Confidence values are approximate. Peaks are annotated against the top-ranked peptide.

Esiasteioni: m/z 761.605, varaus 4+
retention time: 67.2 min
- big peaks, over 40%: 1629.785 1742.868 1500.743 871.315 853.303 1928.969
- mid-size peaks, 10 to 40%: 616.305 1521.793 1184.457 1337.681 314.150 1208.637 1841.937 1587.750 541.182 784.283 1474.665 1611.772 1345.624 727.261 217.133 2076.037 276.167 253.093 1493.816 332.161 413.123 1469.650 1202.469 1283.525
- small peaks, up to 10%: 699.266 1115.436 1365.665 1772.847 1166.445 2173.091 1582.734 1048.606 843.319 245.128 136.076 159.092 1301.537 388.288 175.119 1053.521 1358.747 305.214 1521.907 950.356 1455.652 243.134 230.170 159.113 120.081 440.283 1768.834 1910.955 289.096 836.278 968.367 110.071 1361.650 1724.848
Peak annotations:
- y1 +R, 175.119
- y2 +T, 276.167
- y5 +PNE, 616.305
- y6 +K[+304.2071], 1048.606
- y7 +C[+57.0215], 1208.637
- y8 +E, 1337.681
- y9 +Y, 1500.743
- y10 +E, 1629.785
- y11 +I, 1742.868
- y12 +V, 1841.937
- y13 +S, 1928.969
- y14 +F, 2076.037
- y15 +P, 2173.091
- b2 +DH, 253.093
- b3 +C[+57.0215], 413.123
- b4 +Q, 541.182
- b5 +W, 727.261
- b6 +G, 784.283
- b7 +S, 871.315
- b8 +P, 968.367
- b9 +F, 1115.436
- b10 +S, 1202.469
- b11 +V, 1301.537
- y10-H2O, 1611.772
- y11-H2O, 1724.848
- y13-H2O, 1910.955
- b7-H2O, 853.303
- b8-H2O, 950.356
- b10-H2O, 1184.457
- b11-H2O, 1283.525
- a5, 699.266
- a7, 843.319
- internal PF-CO, 217.133
- internal IE, 243.134
- internal PF, 245.128
- internal C[+57.0215]Q, 289.096
- internal SPF-H2O, 314.150
- internal SPF, 332.161
- immonium H, 110.071
- immonium F, 120.081
- immonium Y, 136.076
- immonium W, 159.092
- intact tag, 305.214
Peptide: DHC[+57.0215]QWGSPFSVIEYEC[+57.0215]K[+304.2071]PNETR [0.85] or HDC[+57.0215]QWGSPFSVIEYEC[+57.0215]K[+304.2071]PNETR [0.15]
Mods: carbamidomethylation on C3, carbamidomethylation on C16 and a TMTpro tag on K17 | Molecular formula: C126[13C]7H196N34[15N]2O42S2 | Theoretical neutral mass: 3042.3925 Da | Explained intensity: 81% | Bond coverage: 18 of 21 | Neutral mass: 3042.391 Da

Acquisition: The biological material was derived from Rattus norvegicus. Conditions of this sample: material: hippocampus; time: young adult (8 weeks old at start); tmt mix: ethanol gavage and water gavage rats; fraction: 18. The protease used was trypsin. Data acquired on Q Exactive HF.